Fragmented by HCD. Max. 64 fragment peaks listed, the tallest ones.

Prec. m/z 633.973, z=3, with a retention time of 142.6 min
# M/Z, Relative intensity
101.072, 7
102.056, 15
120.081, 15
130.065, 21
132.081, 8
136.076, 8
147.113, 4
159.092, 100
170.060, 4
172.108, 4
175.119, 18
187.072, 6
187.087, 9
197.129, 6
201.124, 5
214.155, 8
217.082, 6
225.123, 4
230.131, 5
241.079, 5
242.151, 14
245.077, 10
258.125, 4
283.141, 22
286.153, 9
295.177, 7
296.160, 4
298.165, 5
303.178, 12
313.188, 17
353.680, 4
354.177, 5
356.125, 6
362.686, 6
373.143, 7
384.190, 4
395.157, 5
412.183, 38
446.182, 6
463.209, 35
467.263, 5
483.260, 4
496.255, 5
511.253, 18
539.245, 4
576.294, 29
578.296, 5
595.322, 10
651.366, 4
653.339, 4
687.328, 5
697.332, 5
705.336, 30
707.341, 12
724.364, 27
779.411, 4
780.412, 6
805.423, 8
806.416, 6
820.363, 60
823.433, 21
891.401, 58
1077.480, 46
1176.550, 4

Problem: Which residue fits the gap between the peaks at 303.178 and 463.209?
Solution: The gap comes to 160.031. The residue that fits is cysteine (C) with carbamidomethylation, residue mass 160.031.

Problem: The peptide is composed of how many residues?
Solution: It has 16 residues.

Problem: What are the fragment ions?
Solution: [(159.092, "W immonium"), (820.363, "y6"), (891.401, "y7"), (1077.480, "y8"), (412.183, "internal PGQE"), (463.209, "y3"), (705.336, "y5"), (576.294, "y4"), (724.364, "b7"), (283.141, "internal PGQ"), (823.433, "b8"), (175.119, "y1"), (511.253, "internal PGQEV"), (313.188, "b3"), (102.056, "E immonium"), (242.151, "b2"), (707.341, "b7-NH3"), (303.178, "y2"), (595.322, "b6"), (245.077, "internal DE"), (286.153, "y2-NH3"), (805.423, "b8-H2O"), (214.155, "a2"), (101.072, "a1"), (295.177, "b3-H2O"), (217.082, "internal DE-CO"), (446.182, "y3-NH3"), (187.072, "internal AD"), (687.328, "y5-H2O"), (354.177, "internal APGQ"), (467.263, "b5"), (230.131, "internal WA-CO"), (697.332, "internal PGQEVW"), (578.296, "b6-NH3"), (225.123, "b2-NH3"), (539.245, "y8 2+"), (296.160, "b3-NH3"), (1176.550, "y9"), (258.125, "internal WA")]

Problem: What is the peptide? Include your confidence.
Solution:
1) QLAPGQEVWADELC(+57.02)QR, confident

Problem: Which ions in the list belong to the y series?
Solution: y1, y2, y3, y4, y5, y6, y7, y8 and y9.

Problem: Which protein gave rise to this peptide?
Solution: IgGFc-binding protein (FCGBP, Q9Y6R7), residues 807 to 822.